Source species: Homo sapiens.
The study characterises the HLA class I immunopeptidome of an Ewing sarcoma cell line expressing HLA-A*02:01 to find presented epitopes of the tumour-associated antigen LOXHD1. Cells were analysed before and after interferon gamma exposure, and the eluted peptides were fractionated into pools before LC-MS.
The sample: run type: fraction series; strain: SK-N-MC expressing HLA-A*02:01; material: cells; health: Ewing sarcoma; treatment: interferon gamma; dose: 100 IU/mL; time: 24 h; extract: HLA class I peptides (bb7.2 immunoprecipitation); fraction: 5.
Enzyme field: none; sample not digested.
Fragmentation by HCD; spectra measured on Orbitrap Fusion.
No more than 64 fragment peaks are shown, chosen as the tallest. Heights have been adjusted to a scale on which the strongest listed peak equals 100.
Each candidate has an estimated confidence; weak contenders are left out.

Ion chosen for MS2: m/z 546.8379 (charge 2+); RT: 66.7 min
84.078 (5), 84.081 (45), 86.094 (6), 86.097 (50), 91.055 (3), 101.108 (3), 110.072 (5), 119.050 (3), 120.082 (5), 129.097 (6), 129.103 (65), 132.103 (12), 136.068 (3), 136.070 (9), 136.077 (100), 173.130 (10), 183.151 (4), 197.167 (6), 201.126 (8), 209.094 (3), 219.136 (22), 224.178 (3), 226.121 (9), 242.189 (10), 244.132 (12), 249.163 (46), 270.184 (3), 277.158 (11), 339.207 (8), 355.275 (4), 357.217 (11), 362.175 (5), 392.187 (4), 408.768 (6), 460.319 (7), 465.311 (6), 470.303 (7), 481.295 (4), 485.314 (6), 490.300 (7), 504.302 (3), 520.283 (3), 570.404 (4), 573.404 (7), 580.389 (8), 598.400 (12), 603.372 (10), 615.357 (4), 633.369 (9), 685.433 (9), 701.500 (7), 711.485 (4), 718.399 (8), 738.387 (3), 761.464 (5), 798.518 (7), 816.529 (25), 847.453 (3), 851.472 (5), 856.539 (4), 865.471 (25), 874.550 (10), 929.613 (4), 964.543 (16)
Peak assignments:
* 132.103 = y1 +L
* 219.136 = y2 +S
* 460.319 = y4 +KI
* 573.404 = y5 +L
* 701.500 = y6 +K
* 816.529 = y7 +D
* 408.768 = y7++
* 929.613 = y8 +L
* 465.311 = y8++
* 277.158 = b2 +YL
* 392.187 = b3 +D
* 520.283 = b4 +K
* 633.369 = b5 +L
* 761.464 = b6 +K
* 874.550 = b7 +I
* 481.295 = b8++ +S
* 201.126 = y2-H2O
* 798.518 = y7-H2O
* 615.357 = b5-H2O
* 856.539 = b7-H2O
* 249.163 = a2
* 242.189 = int. KL
* 244.132 = int. DK
* 355.275 = int. LKI
* 357.217 = int. LDK
* 470.303 = int. LDKL
* 485.314 = int. DKLK
* 84.081 = imm(K-NH3)
* 86.097 = imm(L/I)
* 101.108 = imm(K)
* 136.077 = imm(Y)
What it could be:
1. YLDKLKISL (99%)
Elemental formula: C52H89N11O14 | Theoretical neutral mass: 1091.6590 Da | Mass error: +2.0 ppm | Bond coverage: 8 of 8 | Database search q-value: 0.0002 | From protein: MPN domain-containing protein (MPND, Q8N594) | Residues: 438-446 | Organism: Homo sapiens | Observed mass: 1091.661 Da | Order not fixed by the main ion series: none